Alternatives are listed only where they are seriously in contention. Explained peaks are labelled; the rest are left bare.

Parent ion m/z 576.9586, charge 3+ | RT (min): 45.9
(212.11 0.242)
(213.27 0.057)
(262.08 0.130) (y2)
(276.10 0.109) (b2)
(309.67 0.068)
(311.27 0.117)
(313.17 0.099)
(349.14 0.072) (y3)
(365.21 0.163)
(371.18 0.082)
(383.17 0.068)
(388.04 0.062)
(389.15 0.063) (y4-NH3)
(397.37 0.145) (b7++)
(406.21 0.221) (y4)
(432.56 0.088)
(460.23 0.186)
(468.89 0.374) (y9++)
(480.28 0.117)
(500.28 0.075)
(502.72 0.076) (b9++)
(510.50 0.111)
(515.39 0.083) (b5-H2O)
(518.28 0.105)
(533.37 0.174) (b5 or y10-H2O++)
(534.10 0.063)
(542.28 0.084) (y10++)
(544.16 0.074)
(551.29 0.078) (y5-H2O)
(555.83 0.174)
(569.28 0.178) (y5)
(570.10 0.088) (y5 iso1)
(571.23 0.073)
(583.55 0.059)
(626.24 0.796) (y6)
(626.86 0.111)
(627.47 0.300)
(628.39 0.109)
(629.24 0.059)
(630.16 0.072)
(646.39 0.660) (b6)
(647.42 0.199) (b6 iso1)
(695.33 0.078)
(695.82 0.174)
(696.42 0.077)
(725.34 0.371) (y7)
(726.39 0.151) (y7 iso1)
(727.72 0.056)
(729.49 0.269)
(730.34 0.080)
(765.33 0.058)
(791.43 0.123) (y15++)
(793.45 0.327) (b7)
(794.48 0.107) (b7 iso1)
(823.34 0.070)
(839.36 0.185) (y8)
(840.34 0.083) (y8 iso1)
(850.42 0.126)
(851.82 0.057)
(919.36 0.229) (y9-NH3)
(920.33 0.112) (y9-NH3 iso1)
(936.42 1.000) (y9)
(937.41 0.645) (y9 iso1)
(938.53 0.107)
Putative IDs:
#1 FKGVTLM[Oxidation]PNVGYGSDK [very high]
Monoisotopic mass: 1727.8553 Da
Explained intensity: 64%
Cleavages seen: 11 of 15
Residues whose order the peaks leave open: G3-L6, D15-K16

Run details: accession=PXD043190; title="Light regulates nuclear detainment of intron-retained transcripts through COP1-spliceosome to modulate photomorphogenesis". Organism(s): Arabidopsis thaliana. Experimental condition: genotype: DCS5 overexpression (YFP tag); treatment: immunoprecipitation bait DCS5 (YFP tag). The protease here was trypsin. The fragmentation method was HCD, and the measurements were made on Orbitrap Fusion. Fragment tolerance: 0.5 m/z.